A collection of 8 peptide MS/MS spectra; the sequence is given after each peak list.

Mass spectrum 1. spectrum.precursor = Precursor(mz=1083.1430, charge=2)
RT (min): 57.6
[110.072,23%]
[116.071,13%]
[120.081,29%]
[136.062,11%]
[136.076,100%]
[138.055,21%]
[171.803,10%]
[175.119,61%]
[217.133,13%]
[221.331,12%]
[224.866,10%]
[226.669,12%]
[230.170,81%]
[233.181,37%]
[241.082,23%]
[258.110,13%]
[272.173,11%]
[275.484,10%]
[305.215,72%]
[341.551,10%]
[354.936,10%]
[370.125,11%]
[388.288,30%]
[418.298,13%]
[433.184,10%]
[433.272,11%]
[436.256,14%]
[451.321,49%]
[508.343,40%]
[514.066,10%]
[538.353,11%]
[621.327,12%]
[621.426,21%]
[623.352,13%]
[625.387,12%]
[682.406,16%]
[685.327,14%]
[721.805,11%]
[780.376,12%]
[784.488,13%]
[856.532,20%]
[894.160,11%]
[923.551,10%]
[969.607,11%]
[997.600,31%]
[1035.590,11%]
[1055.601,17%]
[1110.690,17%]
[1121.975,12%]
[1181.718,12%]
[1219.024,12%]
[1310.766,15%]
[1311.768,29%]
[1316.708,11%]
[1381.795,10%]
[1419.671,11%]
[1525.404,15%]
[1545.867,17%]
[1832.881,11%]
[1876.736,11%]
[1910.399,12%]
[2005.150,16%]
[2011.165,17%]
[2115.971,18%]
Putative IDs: {"[+304.2071]-MK[+304.2071]EIAEAYLGK[+304.2071]": "99%"}
Modifications: a TMTpro tag on the N-terminus, a TMTpro tag on K2 and a TMTpro tag on K11; Molecular formula: C80[13C]21H168N16[15N]6O26S; Explained intensity: 35%; Species: Homo sapiens
Assigned peaks:
136.076 → immonium Y
305.215 → whole tag
436.256 → b1
451.321 → y1
508.343 → y2
621.426 → y3
682.406 → b7-H2O^2+
784.488 → y4
969.607 → a3
997.600 → b3
1055.601 → y7
1110.690 → b4
1181.718 → b5
1310.766 → b6
1381.795 → b7

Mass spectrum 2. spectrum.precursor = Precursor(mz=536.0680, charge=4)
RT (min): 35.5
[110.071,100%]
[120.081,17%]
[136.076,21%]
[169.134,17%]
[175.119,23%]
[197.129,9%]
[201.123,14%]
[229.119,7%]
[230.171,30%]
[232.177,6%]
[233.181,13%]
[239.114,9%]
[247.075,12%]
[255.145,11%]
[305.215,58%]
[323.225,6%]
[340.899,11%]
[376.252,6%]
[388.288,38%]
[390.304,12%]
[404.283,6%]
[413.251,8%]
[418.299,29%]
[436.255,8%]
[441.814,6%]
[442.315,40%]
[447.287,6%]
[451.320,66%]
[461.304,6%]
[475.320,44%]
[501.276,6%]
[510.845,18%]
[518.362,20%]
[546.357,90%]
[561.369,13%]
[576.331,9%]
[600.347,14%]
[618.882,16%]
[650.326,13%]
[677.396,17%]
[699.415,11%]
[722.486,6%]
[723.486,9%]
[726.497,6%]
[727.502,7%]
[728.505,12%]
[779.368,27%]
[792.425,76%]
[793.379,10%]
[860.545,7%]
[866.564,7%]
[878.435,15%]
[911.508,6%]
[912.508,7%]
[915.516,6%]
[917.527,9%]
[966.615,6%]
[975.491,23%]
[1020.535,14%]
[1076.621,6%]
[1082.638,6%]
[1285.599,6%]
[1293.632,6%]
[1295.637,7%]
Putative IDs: {"[+304.2071]-LGAMDIDTHK[+304.2071]K[+304.2071]": "99%"}
Modifications: a TMTpro tag on the N-terminus, a TMTpro tag on K10 and a TMTpro tag on K11; Molecular formula: C76[13C]21H164N18[15N]6O26S; Explained intensity: 58%; Species: Homo sapiens
Assigned peaks:
110.071 → immonium H
201.123 → DI-CO internal
229.119 → DI internal
239.114 → TH internal
247.075 → MD internal
305.215 → whole tag
340.899 → y3^3+
390.304 → a1
418.299 → b1
442.315 → y2^2+
451.320 → y1
475.320 → b2
510.845 → y3^2+
518.362 → a3
546.357 → b3
561.369 → y4^2+
618.882 → y5^2+
677.396 → b4
792.425 → b5
1020.535 → b7

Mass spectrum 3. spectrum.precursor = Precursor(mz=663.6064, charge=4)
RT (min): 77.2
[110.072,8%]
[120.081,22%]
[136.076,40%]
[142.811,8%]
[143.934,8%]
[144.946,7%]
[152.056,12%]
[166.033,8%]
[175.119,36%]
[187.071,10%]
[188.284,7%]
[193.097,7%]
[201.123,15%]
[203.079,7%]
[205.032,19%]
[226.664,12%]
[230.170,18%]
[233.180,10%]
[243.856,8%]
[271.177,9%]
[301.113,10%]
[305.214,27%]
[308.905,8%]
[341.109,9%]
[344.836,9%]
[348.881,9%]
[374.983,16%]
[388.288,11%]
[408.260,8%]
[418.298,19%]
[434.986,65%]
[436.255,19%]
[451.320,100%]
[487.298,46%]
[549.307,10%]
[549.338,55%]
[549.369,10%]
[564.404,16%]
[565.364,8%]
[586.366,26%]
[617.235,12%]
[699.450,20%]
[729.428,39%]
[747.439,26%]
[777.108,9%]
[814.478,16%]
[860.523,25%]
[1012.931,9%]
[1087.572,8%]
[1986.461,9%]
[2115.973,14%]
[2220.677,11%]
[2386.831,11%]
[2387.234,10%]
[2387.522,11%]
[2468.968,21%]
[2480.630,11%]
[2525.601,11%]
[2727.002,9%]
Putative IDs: {"[+304.2071]-MLPTIIADNAGYDSADLVAQLR": "90%"}
Modifications: a TMTpro tag on the N-terminus; Molecular formula: C110[13C]7H192N28[15N]2O37S; Explained intensity: 40%; Species: Homo sapiens
Assigned peaks:
136.076 → immonium Y
175.119 → y1
271.177 → y2-NH3
301.113 → ADN internal
305.214 → whole tag
408.260 → a1
436.255 → b1
487.298 → y4
549.338 → b2
586.366 → y5
699.450 → y6
729.428 → b4-H2O
747.439 → b4
814.478 → y7
860.523 → b5
1087.572 → y10

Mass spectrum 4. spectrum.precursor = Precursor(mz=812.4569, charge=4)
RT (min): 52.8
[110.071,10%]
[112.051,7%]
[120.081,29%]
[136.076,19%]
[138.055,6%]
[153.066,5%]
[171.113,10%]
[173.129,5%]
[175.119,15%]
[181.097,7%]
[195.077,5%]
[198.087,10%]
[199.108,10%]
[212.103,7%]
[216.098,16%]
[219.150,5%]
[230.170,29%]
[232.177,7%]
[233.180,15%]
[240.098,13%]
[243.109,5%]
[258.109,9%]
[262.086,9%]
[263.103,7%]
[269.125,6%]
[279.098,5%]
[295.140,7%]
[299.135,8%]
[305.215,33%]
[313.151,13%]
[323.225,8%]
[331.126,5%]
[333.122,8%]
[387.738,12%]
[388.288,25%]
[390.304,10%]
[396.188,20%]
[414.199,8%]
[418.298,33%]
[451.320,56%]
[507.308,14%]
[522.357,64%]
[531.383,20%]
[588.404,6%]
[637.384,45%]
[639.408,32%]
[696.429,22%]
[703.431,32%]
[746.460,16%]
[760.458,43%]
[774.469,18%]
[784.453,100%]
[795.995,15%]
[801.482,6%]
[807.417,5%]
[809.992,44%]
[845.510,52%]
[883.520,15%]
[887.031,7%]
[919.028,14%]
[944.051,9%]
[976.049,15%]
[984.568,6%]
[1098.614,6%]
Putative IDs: {"[+304.2071]-LIGDAAK[+304.2071]NQVAM[+15.9949]NPTNTVFDAK[+304.2071]": "99%"}
Modifications: a TMTpro tag on the N-terminus, a TMTpro tag on K7, oxidation on M12 and a TMTpro tag on K22; Molecular formula: C124[13C]21H239N31[15N]6O43S; Explained intensity: 74%; Species: Homo sapiens
Assigned peaks:
120.081 → immonium F
171.113 → IG internal
181.097 → PT-H2O internal
198.087 → TN-H2O internal
199.108 → PT internal
212.103 → NP internal
216.098 → TN internal
243.109 → NQ internal
258.109 → DAA internal
262.086 → M[+15.9949]N internal
263.103 → FD internal
295.140 → NPT-H2O internal
305.215 → whole tag
313.151 → NPT internal
333.122 → AM[+15.9949]N internal
390.304 → a1
414.199 → PTNT internal
418.298 → b1
451.320 → y1
522.357 → y2
531.383 → b2
588.404 → b3
637.384 → y3
639.408 → b7^2+
696.429 → b8^2+
703.431 → b4
760.458 → b9^2+
774.469 → b5
784.453 → y4
801.482 → b10-NH3^2+
809.992 → b10^2+
845.510 → b6
883.520 → y5
919.028 → b12^2+
976.049 → b13^2+
984.568 → y6
1098.614 → y7

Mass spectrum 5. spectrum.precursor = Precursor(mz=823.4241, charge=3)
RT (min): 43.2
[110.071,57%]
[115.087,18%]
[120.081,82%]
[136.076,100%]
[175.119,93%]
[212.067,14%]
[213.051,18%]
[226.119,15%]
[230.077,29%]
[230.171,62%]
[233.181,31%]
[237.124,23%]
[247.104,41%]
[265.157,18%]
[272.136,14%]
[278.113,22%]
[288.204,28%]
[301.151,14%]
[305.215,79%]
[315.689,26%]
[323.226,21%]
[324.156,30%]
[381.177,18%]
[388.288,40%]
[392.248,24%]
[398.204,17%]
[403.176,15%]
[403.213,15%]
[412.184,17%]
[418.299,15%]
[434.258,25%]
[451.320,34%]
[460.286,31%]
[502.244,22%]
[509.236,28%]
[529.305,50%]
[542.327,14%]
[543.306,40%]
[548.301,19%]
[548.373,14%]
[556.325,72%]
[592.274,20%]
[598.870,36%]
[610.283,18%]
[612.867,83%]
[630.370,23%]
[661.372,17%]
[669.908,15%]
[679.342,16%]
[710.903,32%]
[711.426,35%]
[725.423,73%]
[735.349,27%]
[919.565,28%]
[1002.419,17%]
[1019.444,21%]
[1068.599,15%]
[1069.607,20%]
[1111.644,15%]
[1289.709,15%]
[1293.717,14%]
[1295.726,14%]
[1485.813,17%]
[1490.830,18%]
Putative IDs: {"[+304.2071]-ENMK[+304.2071]LPQPPEGQTYNN": "90%"}
Modifications: a TMTpro tag on the N-terminus and a TMTpro tag on K4; Molecular formula: C95[13C]14H172N24[15N]4O34S; Explained intensity: 36%; Species: Homo sapiens
Assigned peaks:
136.076 → immonium Y
230.077 → y2-NH3
247.104 → y2
305.215 → whole tag
324.156 → PPE internal
381.177 → PPEG internal
412.184 → PEGQ internal
434.258 → b1
509.236 → PPEGQ internal
548.301 → b2
556.325 → b4^2+
610.283 → PPEGQT internal
612.867 → b5^2+
679.342 → b3
725.423 → b7^2+
1002.419 → y9-NH3
1019.444 → y9
1111.644 → b4

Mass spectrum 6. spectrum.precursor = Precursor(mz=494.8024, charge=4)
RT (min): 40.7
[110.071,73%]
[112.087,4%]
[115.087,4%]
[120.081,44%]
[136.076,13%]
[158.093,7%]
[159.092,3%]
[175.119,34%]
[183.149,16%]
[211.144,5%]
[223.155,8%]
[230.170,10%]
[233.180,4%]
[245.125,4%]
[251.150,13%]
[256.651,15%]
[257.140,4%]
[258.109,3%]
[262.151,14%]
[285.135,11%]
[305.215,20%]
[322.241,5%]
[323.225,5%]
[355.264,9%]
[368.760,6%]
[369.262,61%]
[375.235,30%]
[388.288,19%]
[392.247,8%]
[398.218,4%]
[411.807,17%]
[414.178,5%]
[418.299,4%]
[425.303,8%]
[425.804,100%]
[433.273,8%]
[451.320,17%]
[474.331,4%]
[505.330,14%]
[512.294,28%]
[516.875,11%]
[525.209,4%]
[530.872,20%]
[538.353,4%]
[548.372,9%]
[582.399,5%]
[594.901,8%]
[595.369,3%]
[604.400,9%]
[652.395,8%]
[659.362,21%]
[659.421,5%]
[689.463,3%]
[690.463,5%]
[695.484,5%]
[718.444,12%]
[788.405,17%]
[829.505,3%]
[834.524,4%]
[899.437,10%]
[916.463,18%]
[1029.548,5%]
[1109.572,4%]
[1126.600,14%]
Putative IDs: {"[+304.2071]-K[+304.2071]LPIQEFHLSR": "99%"}
Modifications: a TMTpro tag on the N-terminus and a TMTpro tag on K1; Molecular formula: C79[13C]14H152N20[15N]4O22; Explained intensity: 72%; Species: Homo sapiens
Assigned peaks:
110.071 → immonium H
112.087 → immonium R-NH3
120.081 → immonium F
158.093 → y1-NH3
175.119 → y1
183.149 → LP-CO internal
211.144 → LP internal
223.155 → HL-CO internal
245.125 → y2-NH3
251.150 → HL internal
256.651 → y4^2+
257.140 → FH-CO internal
258.109 → QE internal
262.151 → y2
285.135 → FH internal
305.215 → whole tag
369.262 → b1^2+
375.235 → y3
398.218 → FHL internal
414.178 → EFH internal
425.804 → b2^2+
474.331 → b3^2+
512.294 → y4
530.872 → b4^2+
594.901 → b5^2+
659.362 → y5
659.421 → b6^2+
788.405 → y6
899.437 → y7-NH3
916.463 → y7
1029.548 → y8
1109.572 → y9-NH3
1126.600 → y9

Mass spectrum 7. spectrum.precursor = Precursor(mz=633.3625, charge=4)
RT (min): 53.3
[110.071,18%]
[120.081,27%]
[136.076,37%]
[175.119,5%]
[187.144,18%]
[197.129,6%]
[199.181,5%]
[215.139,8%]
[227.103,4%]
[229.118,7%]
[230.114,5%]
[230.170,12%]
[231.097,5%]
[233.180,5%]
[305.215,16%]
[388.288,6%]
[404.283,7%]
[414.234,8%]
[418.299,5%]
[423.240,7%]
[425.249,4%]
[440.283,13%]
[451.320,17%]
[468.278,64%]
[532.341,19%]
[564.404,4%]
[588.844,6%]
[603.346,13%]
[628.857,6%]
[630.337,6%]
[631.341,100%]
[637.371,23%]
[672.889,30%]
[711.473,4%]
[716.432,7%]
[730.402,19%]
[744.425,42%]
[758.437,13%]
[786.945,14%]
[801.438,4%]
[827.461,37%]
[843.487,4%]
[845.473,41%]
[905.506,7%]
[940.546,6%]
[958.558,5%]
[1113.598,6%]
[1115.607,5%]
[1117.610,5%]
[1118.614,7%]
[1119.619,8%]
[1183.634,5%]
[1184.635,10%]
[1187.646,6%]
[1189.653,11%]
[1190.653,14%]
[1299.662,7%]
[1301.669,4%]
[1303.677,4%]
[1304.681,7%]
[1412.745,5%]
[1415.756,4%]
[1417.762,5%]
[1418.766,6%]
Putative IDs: {"[+304.2071]-YYITIIDAPGHRDFIK[+304.2071]": "99%"}
Modifications: a TMTpro tag on the N-terminus and a TMTpro tag on K16; Molecular formula: C107[13C]14H186N24[15N]4O30; Explained intensity: 71%; Species: Homo sapiens
Assigned peaks:
110.071 → immonium H
120.081 → immonium F
136.076 → immonium Y
187.144 → IT-CO internal
197.129 → IT-H2O internal
215.139 → IT internal
229.118 → ID internal
305.215 → whole tag
425.249 → y8^3+
440.283 → a1
451.320 → y1
468.278 → b1
564.404 → y2
588.844 → y7^2+
603.346 → a2
628.857 → p-H2O^4+
631.341 → b2
637.371 → y8^2+
672.889 → y9^2+
711.473 → y3
716.432 → a3
730.402 → y10^2+
744.425 → b3
786.945 → y11^2+
827.461 → b4-H2O
843.487 → y12^2+
845.473 → b4
940.546 → b5-H2O
958.558 → b5

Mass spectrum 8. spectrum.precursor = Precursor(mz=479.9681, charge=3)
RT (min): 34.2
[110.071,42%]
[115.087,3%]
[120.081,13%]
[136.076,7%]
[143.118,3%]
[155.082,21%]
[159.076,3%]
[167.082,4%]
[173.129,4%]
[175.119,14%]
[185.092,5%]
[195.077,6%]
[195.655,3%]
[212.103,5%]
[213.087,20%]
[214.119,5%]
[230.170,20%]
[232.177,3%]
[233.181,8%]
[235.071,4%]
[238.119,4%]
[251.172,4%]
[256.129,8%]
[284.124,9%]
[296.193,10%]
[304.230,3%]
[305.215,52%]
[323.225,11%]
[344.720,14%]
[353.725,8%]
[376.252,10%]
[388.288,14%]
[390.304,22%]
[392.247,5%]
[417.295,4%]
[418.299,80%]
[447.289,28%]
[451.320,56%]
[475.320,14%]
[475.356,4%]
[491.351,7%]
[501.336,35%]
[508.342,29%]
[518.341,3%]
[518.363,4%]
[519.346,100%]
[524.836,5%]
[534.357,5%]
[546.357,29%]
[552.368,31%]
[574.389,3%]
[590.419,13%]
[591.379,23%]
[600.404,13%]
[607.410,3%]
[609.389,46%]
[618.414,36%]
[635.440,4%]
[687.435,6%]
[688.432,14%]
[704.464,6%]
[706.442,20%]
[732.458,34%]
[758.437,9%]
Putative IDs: {"[+304.2071]-LTVNPGTK[+304.2071]": "99%"}
Modifications: a TMTpro tag on the N-terminus and a TMTpro tag on K8; Molecular formula: C52[13C]14H114N12[15N]4O18; Explained intensity: 65%; Species: Homo sapiens
Assigned peaks:
155.082 → PG internal
159.076 → GT internal
212.103 → NP internal
214.119 → VN internal
238.119 → PGT-H2O internal
256.129 → PGT internal
296.193 → y3-H2O^2+
305.215 → whole tag
344.720 → y4-H2O^2+
353.725 → y4^2+
390.304 → a1
418.299 → b1
451.320 → y1
491.351 → a2
501.336 → b2-H2O
519.346 → b2
534.357 → y2-H2O
552.368 → y2
590.419 → a3
591.379 → y3-H2O
600.404 → b3-H2O
609.389 → y3
618.414 → b3
688.432 → y4-H2O
704.464 → a4
706.442 → y4
732.458 → b4

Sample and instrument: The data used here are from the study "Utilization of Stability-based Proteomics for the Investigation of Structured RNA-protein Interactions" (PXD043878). Material from Homo sapiens was analysed. Conditions of this sample: strain: LNCaP; material: nuclear lysate. The proteins were cleaved with trypsin. Setup: Orbitrap Exploris 480, HCD.